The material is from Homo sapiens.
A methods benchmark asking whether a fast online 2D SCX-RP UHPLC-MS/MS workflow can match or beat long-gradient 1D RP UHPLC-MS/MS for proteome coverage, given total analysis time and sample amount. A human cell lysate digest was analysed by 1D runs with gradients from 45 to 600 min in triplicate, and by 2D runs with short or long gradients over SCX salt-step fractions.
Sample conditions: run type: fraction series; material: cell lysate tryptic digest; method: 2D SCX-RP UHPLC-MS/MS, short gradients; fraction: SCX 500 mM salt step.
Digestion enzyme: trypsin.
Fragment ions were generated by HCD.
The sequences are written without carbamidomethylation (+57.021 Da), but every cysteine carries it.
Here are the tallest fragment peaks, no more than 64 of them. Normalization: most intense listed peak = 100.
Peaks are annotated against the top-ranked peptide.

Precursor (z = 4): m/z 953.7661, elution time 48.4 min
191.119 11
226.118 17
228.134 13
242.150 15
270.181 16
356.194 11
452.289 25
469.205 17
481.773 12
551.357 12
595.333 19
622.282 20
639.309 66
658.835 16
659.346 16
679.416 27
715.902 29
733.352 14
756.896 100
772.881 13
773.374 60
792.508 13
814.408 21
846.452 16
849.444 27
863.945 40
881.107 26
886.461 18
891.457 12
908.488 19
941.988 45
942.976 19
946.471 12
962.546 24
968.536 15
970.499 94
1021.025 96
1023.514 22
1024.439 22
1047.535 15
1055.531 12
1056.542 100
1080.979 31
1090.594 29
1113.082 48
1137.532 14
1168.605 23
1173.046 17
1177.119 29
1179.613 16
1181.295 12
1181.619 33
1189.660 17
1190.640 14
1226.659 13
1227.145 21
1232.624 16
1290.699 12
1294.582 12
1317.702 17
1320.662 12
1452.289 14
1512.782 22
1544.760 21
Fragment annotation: 773.37 y7, 886.46 y8, 1023.51 y9, 1179.61 y11, 658.84 y12++, 1512.78 y14, 756.90 y14++, 814.41 y15++, 863.95 y16++, 941.99 y18++, 970.50 y19++, 1021.03 y20++, 1056.54 y21++, 1113.08 y22++, 1177.12 y23++, 1226.66 y24++, 1452.29 y28++, 968.54 y28+++, 1181.30 y34+++, 270.18 b3, 908.49 b9, 1047.54 y21-H2O++, 1168.61 y23-NH3++, 891.46 b9-NH3, 226.12 internal PQ, 228.13 internal QV, 242.15 internal LQ, 356.19 internal QVQ, 452.29 internal PLLQ, 469.21 internal PQNE, 551.36 internal PLLQV, 639.31 internal PQNEGL, 679.42 internal PLLQVQ, 1181.62 y34+++ isotope
Putative IDs:
- GLVPQNEGLPLLQVQLATGGVVDPVHGVHLPQAAACR isolated at M+1 (confidence 0.50)
- GLVPQN[Deamidated]EGLPLLQVQLATGGVVDPVHGVHLPQAAACR (confidence 0.15)
- GLVPQNEGLPLLQ[Deamidated]VQLATGGVVDPVHGVHLPQAAACR (confidence 0.10)
- GLVPQ[Deamidated]NEGLPLLQVQLATGGVVDPVHGVHLPQAAACR (confidence 0.10)
Organism: Homo sapiens
Measured neutral mass: 3811.035 Da (M+1 peak)